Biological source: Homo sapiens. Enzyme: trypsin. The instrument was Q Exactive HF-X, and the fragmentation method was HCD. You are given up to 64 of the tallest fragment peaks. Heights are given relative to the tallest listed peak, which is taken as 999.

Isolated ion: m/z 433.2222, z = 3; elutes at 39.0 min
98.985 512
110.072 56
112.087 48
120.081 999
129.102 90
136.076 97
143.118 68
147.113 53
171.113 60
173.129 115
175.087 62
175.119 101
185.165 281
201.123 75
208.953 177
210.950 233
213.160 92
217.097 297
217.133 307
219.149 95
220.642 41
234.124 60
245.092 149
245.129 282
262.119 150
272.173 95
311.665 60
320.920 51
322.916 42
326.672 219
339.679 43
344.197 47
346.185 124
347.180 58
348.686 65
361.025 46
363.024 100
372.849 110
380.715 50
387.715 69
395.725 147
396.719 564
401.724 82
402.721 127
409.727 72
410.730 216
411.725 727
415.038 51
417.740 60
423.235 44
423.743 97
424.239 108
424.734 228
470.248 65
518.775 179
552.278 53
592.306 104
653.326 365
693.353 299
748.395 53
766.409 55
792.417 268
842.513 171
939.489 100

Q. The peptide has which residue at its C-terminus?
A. The residue is lysine (K).

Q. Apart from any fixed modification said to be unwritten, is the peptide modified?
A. The answer is no.

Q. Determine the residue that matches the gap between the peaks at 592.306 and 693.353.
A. Gap of 101.047 observed, consistent with residue mass 101.048 for threonine (T).

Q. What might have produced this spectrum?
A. FNPFVTSDRSK (very high)

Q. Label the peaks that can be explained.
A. 120.081: Imm-F | 693.353: y(6) | 792.417: y(7) | 518.775: y(9)++ | 262.119: b(2) | 245.092: b(2)-NH3 | 346.185: y(9)+++ | 592.306: y(5) | 939.489: y(8) | 129.102: y(1)-H2O | 470.248: y(8)++ | 234.124: a(2) | 347.180: y(6)++ | 147.113: y(1) | 112.087: Imm-R-NH3 | 344.197: internal PFV